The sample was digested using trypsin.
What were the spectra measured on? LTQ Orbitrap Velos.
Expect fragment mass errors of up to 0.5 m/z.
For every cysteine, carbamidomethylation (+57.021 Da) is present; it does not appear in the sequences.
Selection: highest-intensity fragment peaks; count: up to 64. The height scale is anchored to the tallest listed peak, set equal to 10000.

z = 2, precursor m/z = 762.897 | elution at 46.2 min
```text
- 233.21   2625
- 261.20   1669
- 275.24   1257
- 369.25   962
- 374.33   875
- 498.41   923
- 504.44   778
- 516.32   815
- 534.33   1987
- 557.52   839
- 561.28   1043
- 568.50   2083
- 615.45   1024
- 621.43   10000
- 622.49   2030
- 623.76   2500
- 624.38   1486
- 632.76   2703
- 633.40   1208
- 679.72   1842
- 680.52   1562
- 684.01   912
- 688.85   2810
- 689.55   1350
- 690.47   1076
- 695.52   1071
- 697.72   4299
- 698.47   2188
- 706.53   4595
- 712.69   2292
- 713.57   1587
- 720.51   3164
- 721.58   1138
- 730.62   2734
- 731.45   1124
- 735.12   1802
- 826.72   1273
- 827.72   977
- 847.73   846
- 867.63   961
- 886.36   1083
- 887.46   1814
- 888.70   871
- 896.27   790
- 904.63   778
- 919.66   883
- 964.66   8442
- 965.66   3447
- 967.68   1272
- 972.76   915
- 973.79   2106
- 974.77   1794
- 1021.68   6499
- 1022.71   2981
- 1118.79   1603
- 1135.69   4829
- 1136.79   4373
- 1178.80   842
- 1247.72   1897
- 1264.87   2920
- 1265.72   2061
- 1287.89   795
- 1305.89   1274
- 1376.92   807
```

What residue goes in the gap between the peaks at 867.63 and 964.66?
The distance between the peaks is 97.03, which fits the residue mass of proline (P), 97.05.

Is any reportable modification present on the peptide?
No modifications to list.

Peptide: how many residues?
Peptide length = 13 residues.

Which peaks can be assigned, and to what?
275.24 y2, 374.33 y3, 534.33 y4, 621.43 y5, 720.51 y6, 867.63 y7, 964.66 y8, 1021.68 y9, 1135.69 y10, 568.50 y10++, 1264.87 y11, 706.53 y12++, 261.20 b2, 504.44 b4, 561.28 b5, 904.63 b8, 516.32 y4-H2O, 1247.72 y11-NH3, 887.46 b8-NH3, 233.21 a2, 622.49 y5 isotope, 721.58 y6 isotope, 965.66 y8 isotope, 1022.71 y9 isotope, 1136.79 y10 isotope, 1265.72 y11 isotope

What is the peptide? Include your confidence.
IFENGPFVSCVKK (0.99)

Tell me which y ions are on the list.
y2, y3, y4, y5, y6, y7, y8, y9, y10, y11 and y12.